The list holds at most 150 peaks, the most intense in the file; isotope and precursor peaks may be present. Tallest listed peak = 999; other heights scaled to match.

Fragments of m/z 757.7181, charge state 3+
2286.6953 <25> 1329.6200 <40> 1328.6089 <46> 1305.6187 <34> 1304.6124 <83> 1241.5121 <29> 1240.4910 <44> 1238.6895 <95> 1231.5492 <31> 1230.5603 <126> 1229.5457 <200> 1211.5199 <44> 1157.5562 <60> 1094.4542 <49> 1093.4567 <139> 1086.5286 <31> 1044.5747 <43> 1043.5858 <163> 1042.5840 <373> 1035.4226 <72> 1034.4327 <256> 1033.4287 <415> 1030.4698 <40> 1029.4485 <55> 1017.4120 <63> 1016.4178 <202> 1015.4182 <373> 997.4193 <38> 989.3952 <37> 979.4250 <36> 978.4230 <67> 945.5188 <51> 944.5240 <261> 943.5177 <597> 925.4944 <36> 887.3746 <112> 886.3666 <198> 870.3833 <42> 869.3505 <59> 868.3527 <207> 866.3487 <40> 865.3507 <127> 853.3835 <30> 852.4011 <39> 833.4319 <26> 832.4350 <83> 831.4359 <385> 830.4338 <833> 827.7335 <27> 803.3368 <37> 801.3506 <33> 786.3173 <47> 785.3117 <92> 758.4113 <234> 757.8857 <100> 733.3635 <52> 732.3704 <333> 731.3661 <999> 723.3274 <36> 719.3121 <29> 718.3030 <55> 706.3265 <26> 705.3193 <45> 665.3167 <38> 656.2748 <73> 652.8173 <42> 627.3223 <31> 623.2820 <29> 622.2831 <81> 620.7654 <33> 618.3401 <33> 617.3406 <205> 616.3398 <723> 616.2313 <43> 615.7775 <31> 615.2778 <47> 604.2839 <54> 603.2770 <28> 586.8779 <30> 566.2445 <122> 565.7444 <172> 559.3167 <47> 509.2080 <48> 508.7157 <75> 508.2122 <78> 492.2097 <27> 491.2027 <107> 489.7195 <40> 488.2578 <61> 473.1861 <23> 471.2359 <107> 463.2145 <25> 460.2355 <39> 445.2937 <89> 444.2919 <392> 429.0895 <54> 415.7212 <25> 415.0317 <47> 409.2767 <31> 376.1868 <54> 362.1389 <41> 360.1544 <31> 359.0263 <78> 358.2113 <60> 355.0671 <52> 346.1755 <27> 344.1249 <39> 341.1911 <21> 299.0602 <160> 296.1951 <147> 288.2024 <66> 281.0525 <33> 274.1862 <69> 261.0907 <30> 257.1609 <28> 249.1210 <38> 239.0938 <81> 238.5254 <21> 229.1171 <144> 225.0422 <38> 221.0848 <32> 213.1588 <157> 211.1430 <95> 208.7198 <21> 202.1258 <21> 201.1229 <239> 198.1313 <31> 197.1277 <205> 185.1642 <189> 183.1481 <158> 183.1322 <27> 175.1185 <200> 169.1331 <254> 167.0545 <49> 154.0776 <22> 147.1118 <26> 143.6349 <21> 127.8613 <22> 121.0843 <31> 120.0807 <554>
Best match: M(+15.99)P(+15.99)TFFETFPVVLVDGDGIVR (strong)
Calculated mass: 2270.1293 Da | Precursor error: +1.4 ppm | Bonds covered: 16 of 19 | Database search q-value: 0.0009 | Taxon: Arabidopsis thaliana | Measured neutral mass: 2270.132 Da
Ion assignments: 120.0807 immonium F, 121.0843 immonium F 13C, 169.1331 internal PV-CO, 175.1185 y1, 185.1642 internal VL-CO, 197.1277 internal PV, 198.1313 internal PV 13C, 213.1588 internal VL, 249.1210 internal TF, 257.1609 y2-NH3, 261.0907 b2, 274.1862 y2, 296.1951 internal PVV, 344.1249 b3-H2O, 346.1755 internal TFP, 362.1389 b3, 409.2767 internal PVVL, 415.7212 y8++, 444.2919 y4, 445.2937 y4 13C, 509.2080 b4, 559.3167 y5, 616.3398 y6, 617.3406 y6 13C, 618.3401 y6 13C2, 656.2748 b5, 731.3661 y7, 732.3704 y7 13C, 785.3117 b6, 786.3173 b6 13C, 830.4338 y8, 831.4359 y8 13C, 832.4350 y8 13C2, 833.4319 y8 13C3, 868.3527 b7-H2O, 869.3505 b7-H2O 13C, 886.3666 b7, 887.3746 b7 13C, 925.4944 y9-H2O, 943.5177 y9, 944.5240 y9 13C, 945.5188 y9 13C2, 1015.4182 b8-H2O, 1016.4178 b8-H2O 13C, 1033.4287 b8, 1034.4327 b8 13C, 1042.5840 y10, 1043.5858 y10 13C, 1229.5457 b10, 1238.6895 y12, 1328.6089 b11, 1329.6200 b11 13C

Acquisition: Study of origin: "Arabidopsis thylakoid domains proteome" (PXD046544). Sample: Arabidopsis thaliana. The sample: strain: Col-0; genotype: wild type; material: thylakoid grana fraction. enzyme=trypsin. The spectra come from Q Exactive, and fragmentation was by HCD.